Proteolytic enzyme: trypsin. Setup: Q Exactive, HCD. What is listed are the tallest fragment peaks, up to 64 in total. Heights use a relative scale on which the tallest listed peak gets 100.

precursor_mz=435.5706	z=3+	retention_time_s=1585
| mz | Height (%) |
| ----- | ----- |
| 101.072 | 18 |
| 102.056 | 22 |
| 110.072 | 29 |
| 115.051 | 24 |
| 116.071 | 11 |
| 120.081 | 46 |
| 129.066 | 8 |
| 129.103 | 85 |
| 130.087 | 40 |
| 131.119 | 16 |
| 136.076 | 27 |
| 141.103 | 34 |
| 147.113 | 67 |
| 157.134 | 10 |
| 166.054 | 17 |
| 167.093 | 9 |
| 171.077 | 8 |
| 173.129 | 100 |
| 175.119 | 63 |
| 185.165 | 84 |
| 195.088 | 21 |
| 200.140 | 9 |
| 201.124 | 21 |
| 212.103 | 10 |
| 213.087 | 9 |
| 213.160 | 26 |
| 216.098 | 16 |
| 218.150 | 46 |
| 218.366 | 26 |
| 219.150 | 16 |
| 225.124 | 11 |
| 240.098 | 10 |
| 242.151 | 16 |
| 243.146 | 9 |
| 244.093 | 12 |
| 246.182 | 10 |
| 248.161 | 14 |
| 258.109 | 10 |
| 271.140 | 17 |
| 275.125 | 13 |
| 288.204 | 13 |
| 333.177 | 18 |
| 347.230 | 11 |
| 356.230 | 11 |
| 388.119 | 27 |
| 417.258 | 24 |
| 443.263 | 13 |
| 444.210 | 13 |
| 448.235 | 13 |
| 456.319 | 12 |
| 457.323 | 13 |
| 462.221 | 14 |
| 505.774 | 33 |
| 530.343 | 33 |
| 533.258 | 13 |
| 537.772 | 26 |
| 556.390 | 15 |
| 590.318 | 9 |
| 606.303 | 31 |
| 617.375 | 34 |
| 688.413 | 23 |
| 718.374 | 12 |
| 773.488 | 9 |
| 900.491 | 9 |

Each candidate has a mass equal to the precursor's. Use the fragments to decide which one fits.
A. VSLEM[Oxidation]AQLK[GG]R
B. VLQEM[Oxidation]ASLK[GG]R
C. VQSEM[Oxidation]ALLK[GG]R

Answer: B

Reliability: near certain
Annotation: imm. Q (101.072), imm. E (102.056), y1 (175.119), a2 (185.165), b2 (213.160), y2 (417.258), internal-SLK[GG] (443.263), y3 (530.343), y8-18^2 (537.772), y4 (617.375), y5 (688.413), y7-64 (900.491)